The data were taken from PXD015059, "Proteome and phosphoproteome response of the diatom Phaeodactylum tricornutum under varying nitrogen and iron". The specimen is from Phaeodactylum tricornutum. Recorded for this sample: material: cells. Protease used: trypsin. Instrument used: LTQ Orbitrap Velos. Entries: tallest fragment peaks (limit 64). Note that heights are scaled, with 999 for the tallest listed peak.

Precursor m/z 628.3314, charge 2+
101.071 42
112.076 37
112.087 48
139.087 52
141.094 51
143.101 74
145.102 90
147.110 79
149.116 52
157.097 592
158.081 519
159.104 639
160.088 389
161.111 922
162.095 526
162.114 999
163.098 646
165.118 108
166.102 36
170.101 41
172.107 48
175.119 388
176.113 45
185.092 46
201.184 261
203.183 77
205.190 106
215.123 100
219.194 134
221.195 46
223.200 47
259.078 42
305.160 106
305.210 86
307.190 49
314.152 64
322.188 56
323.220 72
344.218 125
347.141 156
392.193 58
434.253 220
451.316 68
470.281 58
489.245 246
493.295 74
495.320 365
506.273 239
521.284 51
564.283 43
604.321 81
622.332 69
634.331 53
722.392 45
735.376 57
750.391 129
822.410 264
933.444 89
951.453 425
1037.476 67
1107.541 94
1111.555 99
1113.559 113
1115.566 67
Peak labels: 175.119 -> y1, 322.188 -> y2, 506.273 -> y4, 634.331 -> y5, 735.376 -> y6, 822.410 -> y7, 434.253 -> b1, 521.284 -> b2, 622.332 -> b3, 750.391 -> b4, 305.160 -> y2-NH3, 392.193 -> y3-NH3, 489.245 -> y4-NH3, 604.321 -> b3-H2O, 493.295 -> a2, 722.392 -> a4, 101.071 -> imm. Q, 112.087 -> imm. R-NH3, 305.210 -> tag ion
ID: (itraq8)-ESTQPSFR
Match probability: 99%
Calculated monoisotopic mass: 1254.6511 Da | Mass error: -2.3 ppm | Share of listed intensity explained: 21% | Bond coverage: 6 of 7 | Protein match: Uncharacterized protein (PTTT1_LOCUS8414, A0A8J9S1B3) | Observed mass: 1254.648 Da